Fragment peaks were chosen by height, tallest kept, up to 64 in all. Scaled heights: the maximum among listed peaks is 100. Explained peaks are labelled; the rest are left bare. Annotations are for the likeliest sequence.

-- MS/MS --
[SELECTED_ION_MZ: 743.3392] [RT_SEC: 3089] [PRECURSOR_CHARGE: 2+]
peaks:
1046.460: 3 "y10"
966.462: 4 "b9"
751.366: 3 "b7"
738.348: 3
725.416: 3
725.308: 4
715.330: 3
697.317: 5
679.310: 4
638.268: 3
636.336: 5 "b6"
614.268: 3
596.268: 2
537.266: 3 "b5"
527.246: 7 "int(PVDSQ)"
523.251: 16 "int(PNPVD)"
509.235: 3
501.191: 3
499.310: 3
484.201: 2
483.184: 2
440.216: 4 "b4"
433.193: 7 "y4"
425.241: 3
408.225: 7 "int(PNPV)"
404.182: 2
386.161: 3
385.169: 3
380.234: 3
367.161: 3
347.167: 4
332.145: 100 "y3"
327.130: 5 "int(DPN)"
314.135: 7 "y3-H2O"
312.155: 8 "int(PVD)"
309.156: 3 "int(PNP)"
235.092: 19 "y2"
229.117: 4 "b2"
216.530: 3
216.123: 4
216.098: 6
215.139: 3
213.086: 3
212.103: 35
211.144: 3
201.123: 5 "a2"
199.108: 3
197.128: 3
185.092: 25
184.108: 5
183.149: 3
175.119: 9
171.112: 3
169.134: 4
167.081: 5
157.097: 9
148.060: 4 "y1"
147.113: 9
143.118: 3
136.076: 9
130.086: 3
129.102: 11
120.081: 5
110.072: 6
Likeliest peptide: IDPNPVDSQSTPSE
Est. probability: 99%
Elemental formula: C61H96N16O27
Theoretical neutral mass: 1484.6631 Da
Error: +0.5 ppm
Share of listed intensity explained: 48%
Cleavages seen: 10 of 13
Taxon: Mus musculus
Neutral mass: 1484.664 Da
Order taken from the database: I1-D2, P3-N4, S8-Q9

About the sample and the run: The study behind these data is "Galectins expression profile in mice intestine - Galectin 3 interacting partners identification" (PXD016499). The sample under study is from Mus musculus. Sample details: strain: C57BL/6; material: jejunum enterocytes. Proteins were digested with trypsin. Note that fragmentation was by HCD.